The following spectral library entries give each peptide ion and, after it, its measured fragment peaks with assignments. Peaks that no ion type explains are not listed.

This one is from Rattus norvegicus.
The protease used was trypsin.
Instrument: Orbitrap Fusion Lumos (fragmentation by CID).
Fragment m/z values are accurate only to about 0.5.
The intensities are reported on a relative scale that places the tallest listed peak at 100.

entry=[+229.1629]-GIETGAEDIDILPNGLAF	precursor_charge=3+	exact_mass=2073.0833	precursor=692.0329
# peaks
1) 237.25	7 y2
2) 558.22	38 b9++
3) 601.34	11 y6-NH3
4) 607.08	10 b10-H2O++
5) 615.91	14 b10++
6) 618.30	48 y6
7) 670.39	10 b5-NH3
8) 672.40	100 b11++
9) 728.97	55 b12++
10) 731.38	26 y7
11) 758.45	12 b6
12) 844.42	9 y8
13) 862.91	11 b15++
14) 887.44	6 b7
15) 919.55	55 b16++
16) 955.00	40 b17++
17) 959.54	18 y9
18) 1002.47	18 b8
19) 1230.67	14 b10
20) 1343.71	8 b11
21) 1456.86	26 b12
Probability correct: 99%

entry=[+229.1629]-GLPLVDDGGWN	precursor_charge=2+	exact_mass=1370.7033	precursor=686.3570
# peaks
1) 302.10	9 y2-NH3
2) 376.18	8 y3
3) 400.15	21 b2
4) 415.22	10 y4-H2O
5) 531.20	10 y5-NH3
6) 548.24	23 y5
7) 592.40	8 b4-H2O
8) 610.44	51 b4
9) 677.33	100 parent-H2O++
10) 709.41	54 b5
11) 824.40	17 b6
12) 972.50	26 y9
13) 1053.60	80 b9
14) 1239.64	11 b10
15) 1240.62	8 b10 13C
Probability correct: 99%

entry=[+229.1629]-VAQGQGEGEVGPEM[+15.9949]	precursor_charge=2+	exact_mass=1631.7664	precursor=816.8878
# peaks
1) 277.15	2 y2-H2O
2) 392.18	14 y3
3) 431.15	3 y4-H2O
4) 449.22	50 y4
5) 450.14	2 y4 13C
6) 528.30	5 b3
7) 548.24	23 y5
8) 713.40	8 b5
9) 716.32	3 y7-H2O
10) 734.31	10 y7
11) 807.92	14 parent-H2O++
12) 899.46	10 b7
13) 920.33	7 y9
14) 956.53	2 b8
15) 1085.54	35 b9
16) 1086.50	2 b9 13C
17) 1105.47	5 y11
18) 1166.58	3 b10-H2O
19) 1184.66	100 b10
20) 1185.66	4 b10 13C
21) 1233.45	3 y12
22) 1241.67	26 b11
23) 1242.52	2 b11 13C
24) 1304.57	3 y13
25) 1467.76	5 b13
Probability correct: 99%

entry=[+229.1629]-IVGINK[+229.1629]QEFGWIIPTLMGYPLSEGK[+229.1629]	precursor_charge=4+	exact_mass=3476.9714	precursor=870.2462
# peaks
1) 376.27	3 y1
2) 430.46	16 y6++
3) 433.32	16 y2
4) 434.27	3 y2 13C
5) 562.33	9 y3
6) 563.30	2 y3 13C
7) 649.34	8 y4
8) 650.29	3 y4 13C
9) 859.50	44 y6
10) 860.48	19 y6 13C
11) 922.84	27 b12++
12) 979.37	100 b13++
13) 1022.63	5 y7
14) 1023.59	3 y7 13C
15) 1079.49	13 y8
16) 1080.55	5 y8 13C
17) 1135.02	10 b16++
18) 1200.58	11 b17++
19) 1210.60	2 y9
20) 1211.60	2 y9 13C
21) 1229.07	16 b18++
22) 1310.64	46 b19++
Probability correct: 99%